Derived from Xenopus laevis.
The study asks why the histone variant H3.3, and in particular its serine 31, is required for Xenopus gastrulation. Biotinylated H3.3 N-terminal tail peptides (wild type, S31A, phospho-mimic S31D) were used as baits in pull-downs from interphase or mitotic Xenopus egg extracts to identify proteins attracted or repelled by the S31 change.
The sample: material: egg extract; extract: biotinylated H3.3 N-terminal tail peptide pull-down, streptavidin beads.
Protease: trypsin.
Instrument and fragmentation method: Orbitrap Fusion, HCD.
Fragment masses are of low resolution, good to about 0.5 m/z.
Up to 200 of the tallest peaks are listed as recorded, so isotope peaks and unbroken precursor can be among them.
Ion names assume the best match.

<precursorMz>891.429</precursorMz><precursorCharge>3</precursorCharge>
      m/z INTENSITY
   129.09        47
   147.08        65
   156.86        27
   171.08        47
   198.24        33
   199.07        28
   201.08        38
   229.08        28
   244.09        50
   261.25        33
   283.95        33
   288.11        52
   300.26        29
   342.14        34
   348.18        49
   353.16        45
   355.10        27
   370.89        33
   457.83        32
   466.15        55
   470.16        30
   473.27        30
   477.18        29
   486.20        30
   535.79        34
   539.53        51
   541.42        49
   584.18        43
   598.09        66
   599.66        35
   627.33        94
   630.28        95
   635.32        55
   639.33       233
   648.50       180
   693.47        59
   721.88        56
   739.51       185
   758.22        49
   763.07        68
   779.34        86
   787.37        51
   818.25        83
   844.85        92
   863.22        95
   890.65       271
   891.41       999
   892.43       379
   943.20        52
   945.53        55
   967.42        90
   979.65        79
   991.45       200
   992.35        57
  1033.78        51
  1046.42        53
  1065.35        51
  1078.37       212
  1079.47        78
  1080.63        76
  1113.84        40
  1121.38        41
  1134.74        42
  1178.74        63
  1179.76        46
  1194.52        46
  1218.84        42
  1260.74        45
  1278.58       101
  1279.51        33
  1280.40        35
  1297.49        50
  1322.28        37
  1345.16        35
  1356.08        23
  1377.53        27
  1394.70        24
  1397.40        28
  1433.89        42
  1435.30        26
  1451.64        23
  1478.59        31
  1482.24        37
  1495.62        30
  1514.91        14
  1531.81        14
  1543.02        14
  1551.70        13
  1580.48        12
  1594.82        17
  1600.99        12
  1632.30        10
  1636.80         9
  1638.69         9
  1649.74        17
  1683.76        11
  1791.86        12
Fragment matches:
129.09	y1-H2O
147.08	y1
244.09	y3-NH3
261.25	y3
348.18	y4
353.16	b3
466.15	b4
635.32	y7
639.33	b12-H2O++ or y14++
648.50	b12++
779.34	y9
787.37	b8-NH3
844.85	y18-NH3++ or y18-H2O++
967.42	b9
991.45	y11
992.35	y11 13C
1078.37	y12
1079.47	y12 13C
1194.52	b11
1278.58	y14
1279.51	y14 13C
1377.53	y15
1394.70	b13
1478.59	y16
1495.62	b14
1594.82	b15
Candidate: TNHIGHSGYLNTVTVSPDGSLCASGGK (very high, 99%)
Elemental formula: C112H178N34O40S | Monoisotopic mass: 2671.2660 Da | Matched intensity: 31% | Backbone bonds with an ion: 14 of 26 | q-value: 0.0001 | Observed mass: 2671.265 Da | Residues whose order the peaks leave open: T1-H3, G5-Y9, L10-N11, P17-D18, G19-S20, L21-A23